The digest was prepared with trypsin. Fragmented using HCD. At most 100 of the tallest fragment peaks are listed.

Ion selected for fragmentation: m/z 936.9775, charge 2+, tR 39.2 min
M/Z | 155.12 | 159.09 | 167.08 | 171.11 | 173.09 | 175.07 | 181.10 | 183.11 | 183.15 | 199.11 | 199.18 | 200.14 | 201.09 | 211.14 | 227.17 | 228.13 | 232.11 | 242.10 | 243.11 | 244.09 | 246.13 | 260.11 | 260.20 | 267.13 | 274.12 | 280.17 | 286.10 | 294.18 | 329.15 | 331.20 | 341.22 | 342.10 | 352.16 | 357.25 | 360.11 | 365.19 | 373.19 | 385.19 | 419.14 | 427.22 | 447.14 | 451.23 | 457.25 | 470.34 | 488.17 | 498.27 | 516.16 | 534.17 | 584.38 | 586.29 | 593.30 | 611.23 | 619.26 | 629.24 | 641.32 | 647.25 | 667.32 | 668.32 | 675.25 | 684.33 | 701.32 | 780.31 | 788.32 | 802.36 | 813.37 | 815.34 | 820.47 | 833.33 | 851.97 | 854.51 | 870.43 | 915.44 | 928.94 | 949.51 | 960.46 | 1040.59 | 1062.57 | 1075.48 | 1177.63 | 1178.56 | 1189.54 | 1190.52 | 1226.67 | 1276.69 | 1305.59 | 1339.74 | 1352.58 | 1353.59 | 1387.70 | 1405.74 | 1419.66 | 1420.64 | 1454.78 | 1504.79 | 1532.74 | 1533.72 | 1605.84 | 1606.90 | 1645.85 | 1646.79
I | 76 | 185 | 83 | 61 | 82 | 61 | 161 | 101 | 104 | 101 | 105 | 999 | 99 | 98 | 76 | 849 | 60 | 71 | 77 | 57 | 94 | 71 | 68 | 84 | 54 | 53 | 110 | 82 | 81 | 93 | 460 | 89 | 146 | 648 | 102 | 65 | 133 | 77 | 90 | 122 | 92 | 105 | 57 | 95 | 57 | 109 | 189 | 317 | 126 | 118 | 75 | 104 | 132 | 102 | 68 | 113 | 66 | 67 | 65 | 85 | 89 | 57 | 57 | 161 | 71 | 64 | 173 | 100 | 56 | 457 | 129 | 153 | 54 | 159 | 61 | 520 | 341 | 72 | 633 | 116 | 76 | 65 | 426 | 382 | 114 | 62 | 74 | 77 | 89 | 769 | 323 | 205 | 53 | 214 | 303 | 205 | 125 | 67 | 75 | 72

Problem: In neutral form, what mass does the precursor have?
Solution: Taking the proton mass 1.00728 off the m/z and then multiplying by 2 gives 1871.940 Da.

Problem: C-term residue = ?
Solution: It is lysine (K).

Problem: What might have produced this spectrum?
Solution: NIIINQDFLTDEYFK [very strong]

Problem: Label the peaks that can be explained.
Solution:
  200.14 a2
  228.13 b2
  341.22 b3
  1419.66 y11
  1532.74 y12
  802.36 y6
  915.44 y7
  586.29 y4
  1305.59 y10
  701.32 y5
  294.18 y2
  457.25 y3